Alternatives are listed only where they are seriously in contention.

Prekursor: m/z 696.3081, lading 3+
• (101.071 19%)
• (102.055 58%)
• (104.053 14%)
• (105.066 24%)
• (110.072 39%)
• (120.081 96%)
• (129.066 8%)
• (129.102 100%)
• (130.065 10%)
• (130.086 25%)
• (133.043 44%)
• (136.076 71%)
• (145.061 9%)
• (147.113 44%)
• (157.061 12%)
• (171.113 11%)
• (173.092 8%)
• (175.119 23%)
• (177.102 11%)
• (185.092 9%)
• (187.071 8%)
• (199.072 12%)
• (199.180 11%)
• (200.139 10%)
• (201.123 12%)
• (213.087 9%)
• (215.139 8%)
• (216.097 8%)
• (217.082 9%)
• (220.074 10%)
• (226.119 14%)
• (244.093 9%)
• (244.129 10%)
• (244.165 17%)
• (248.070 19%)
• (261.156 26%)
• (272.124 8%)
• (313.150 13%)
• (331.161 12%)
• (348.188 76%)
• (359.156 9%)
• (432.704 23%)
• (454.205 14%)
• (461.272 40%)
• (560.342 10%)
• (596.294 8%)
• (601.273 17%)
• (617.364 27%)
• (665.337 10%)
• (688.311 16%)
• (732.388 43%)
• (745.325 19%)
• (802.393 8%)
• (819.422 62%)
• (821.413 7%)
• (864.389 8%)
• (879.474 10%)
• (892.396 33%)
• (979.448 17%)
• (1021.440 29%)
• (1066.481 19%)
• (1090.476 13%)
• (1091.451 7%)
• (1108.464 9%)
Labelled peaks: 102.055 E immonium; 110.072 H immonium; 120.081 F immonium; 129.102 y1-18; 130.086 y1-17; 133.043 C(cam) immonium; 145.061 b2; 147.113 y1; 173.092 internal TA; 199.072 internal ES-18; 201.123 internal IS; 217.082 internal ES; 220.074 internal SC[+57.0215]-28; 244.129 y2-17; 248.070 internal SC[+57.0215]; 261.156 y2; 272.124 internal N[+0.9840]GV; 331.161 y3-17; 348.188 y3; 359.156 internal SN[+0.9840]GV; 454.205 b5; 461.272 y4; 560.342 y5; 601.273 b6; 617.364 y6; 688.311 b7; 732.388 y7; 745.325 b8; 802.393 y8-17; 819.422 y8; 892.396 b9; 979.448 y9; 1021.440 b10; 1066.481 y10; 1108.464 b11
Assignment: GSTAHFSGFESC[+57.0215]SN[+0.9840]GVISNK (prob. 0.99)
Molecular formula: C87H131N25O33S
Monoisotopic mass: 2085.9062 Da
Mass error: -1.8 ppm
Stretches of unproven order: G1-S2, T3-H5

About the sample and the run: The sample was taken from Homo sapiens. Experimental condition: strain: primary erythroid progenitor (CFU-E) cells; material: whole cell lysate; clinical group: healthy donor; treatment: unstimulated, growth factor deprived; method: label-free LC-MS/MS, Q Exactive. Proteolysis was carried out with trypsin. How were the ions fragmented? By HCD.